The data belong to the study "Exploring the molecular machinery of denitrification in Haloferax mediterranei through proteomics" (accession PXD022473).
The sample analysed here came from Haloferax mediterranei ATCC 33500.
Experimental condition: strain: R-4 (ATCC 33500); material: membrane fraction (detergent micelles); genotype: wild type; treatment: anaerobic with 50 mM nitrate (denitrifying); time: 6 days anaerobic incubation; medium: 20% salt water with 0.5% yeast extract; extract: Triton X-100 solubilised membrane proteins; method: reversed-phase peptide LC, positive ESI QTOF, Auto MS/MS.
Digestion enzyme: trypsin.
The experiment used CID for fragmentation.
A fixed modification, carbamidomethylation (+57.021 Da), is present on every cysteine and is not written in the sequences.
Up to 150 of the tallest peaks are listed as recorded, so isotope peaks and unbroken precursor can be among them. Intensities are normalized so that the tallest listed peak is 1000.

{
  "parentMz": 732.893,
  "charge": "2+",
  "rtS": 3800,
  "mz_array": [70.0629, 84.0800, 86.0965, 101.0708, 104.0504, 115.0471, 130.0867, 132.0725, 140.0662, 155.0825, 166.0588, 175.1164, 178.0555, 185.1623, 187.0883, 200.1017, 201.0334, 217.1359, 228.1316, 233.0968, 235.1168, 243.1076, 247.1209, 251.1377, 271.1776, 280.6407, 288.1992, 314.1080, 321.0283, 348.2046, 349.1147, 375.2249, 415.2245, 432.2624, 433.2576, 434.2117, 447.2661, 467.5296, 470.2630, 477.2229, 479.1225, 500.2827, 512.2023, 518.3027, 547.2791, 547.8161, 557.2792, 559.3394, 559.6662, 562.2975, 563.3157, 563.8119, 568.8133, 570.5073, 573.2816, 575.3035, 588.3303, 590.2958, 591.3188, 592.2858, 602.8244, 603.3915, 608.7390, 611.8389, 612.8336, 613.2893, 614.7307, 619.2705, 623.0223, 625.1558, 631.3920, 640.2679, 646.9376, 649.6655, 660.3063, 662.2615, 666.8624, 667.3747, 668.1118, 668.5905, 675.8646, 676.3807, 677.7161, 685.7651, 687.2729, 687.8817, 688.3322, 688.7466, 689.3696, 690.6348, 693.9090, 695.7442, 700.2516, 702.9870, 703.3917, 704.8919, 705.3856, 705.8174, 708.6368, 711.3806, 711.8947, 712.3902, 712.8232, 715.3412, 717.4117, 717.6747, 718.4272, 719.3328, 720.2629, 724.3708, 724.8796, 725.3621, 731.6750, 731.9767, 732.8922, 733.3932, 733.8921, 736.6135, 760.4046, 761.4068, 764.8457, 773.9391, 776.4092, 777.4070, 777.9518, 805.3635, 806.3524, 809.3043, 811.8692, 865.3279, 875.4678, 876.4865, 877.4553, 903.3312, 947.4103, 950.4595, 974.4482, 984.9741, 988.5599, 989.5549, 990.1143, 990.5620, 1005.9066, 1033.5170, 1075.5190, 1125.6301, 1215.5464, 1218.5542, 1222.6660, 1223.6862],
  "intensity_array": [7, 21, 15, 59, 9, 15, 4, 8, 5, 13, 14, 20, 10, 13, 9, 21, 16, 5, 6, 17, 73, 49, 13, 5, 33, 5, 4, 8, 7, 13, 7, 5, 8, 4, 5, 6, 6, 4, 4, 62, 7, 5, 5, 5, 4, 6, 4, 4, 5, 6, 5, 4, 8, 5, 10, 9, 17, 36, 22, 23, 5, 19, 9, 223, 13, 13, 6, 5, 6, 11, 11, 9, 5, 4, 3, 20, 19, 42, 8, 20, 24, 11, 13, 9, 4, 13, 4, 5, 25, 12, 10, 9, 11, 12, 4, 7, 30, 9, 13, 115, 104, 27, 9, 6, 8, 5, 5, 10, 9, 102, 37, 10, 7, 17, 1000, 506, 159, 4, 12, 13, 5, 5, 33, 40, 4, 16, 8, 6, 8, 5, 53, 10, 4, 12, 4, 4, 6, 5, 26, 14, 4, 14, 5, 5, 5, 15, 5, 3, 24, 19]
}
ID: [+43.0058]-AQPHIVALCGSLR - 75%
Observed mass: 1463.771 Da
Marked peaks:
ion	m/z
Imm-P	70.06
Imm-L/I	86.10
Imm-Q	101.07
y1+	175.12
internal PH	235.12
b2+	243.11
y2-NH3+	271.18
y2+	288.20
y4-NH3+	415.22
y4+	432.26
internal PHIV	447.27
b4+	477.22
internal PHIVA	518.30
y10++	563.32
y10++ 13C	563.81
b5-NH3+	573.28
b5+	590.30
y5+	592.29
y11-H2O++	602.82
y11++	611.84
internal PHIVAL	631.39
y12-H2O++	666.86
y12++	675.86
y6-NH3+	688.33
b6+	689.37
parent-NH3++	724.37
parent++	732.89
parent++ 13C	733.39
parent++ 13C2	733.89
b7+	760.40
y7+	776.41
y8+	875.47
y9+	988.56
y9+ 13C	989.55
y9+ 13C2	990.56
b9+	1033.52
y10+	1125.63
y11+	1222.67